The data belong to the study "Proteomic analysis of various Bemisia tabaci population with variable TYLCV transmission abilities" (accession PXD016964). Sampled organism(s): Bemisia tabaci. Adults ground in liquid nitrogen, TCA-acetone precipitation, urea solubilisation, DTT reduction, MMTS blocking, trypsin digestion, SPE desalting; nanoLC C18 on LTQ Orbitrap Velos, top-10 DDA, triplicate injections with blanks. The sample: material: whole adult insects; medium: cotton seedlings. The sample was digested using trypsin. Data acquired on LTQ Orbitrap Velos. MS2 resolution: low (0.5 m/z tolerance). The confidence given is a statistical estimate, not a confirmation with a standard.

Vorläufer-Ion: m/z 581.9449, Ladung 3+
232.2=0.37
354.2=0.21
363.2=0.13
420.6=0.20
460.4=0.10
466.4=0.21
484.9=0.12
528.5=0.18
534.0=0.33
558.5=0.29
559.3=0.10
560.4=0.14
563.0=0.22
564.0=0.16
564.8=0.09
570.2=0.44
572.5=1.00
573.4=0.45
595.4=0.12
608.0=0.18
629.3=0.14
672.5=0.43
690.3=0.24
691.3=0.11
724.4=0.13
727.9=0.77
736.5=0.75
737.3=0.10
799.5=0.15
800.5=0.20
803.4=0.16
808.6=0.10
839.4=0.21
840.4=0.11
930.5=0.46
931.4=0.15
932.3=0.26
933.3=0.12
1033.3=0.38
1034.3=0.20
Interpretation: GSKQEVFEDEEYRK
Confidence: confident, 99%
PTMs: none
Molecular formula: C75H114N20O28
Precursor error: +1.0 ppm
Matched intensity: 33%
Bonds covered: 11 of 13
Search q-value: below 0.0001
Organism: Bemisia tabaci
Residues the ladder does not order: G1-S2, Y12-R13
Explained peaks: 736.5 y11++; 672.5 y10++; 534.0 y12+++; 558.5 y8++; 466.4 y3; 839.4 y6; 800.5 y12++; 608.0 y9++; 799.5 b13++; 629.3 b6; 724.4 y5; 595.4 y4; 484.9 y7++; 840.4 y6 isotope